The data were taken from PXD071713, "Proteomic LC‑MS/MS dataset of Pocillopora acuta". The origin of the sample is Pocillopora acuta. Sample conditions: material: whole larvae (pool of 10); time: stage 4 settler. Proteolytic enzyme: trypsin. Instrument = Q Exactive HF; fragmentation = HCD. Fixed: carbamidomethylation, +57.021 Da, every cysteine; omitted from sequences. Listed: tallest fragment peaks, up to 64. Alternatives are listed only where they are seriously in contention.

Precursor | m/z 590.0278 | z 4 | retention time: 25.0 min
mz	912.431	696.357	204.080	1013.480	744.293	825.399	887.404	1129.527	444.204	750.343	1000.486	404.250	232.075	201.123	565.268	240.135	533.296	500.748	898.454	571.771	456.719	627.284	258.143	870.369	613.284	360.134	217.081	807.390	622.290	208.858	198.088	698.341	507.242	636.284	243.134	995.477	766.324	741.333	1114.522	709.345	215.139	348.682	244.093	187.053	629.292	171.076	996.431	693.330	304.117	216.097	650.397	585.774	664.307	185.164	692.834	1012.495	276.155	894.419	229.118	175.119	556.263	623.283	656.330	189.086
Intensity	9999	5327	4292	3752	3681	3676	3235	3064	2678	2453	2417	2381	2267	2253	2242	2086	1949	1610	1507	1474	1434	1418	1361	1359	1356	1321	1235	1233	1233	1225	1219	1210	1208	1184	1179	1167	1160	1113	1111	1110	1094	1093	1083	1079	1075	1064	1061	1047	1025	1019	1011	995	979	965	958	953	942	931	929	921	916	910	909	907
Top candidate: CAQLREELENTTSEYEKEK - very strong
Mods: only the fixed ones
Chemical formula: C97H157N27O39S
Error: -1.3 ppm
Intensity explained: 70%
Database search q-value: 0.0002
Assignments:
- y2, 276.155
- y3, 404.250
- y4, 533.296
- y5, 696.357
- y5 2+, 348.682
- y6, 825.399
- y7, 912.431
- y7 2+, 456.719
- y8, 1013.480
- y8 2+, 507.242
- y9, 1114.522
- y17 3+, 709.345
- b2, 232.075
- b3, 360.134
- b7, 887.404
- b7 2+, 444.204
- b8, 1000.486
- b8 2+, 500.748
- b9, 1129.527
- b9 2+, 565.268
- b10 2+, 622.290
- y2-H2O, 258.143
- y6-H2O, 807.390
- y7-H2O, 894.419
- y8-H2O, 995.477
- b6-NH3, 741.333
- b7-NH3, 870.369
- b9-H2O 2+, 556.263
- b10-H2O 2+, 613.284
- a2, 204.080
- precursor-NH3 4+, 585.774
- internal TS-H2O, 171.076
- internal TS, 189.086
- internal NT-H2O, 198.088
- internal EL-CO, 215.139
- internal NT, 216.097
- internal SE, 217.081
- internal EL, 243.134
- internal EN, 244.093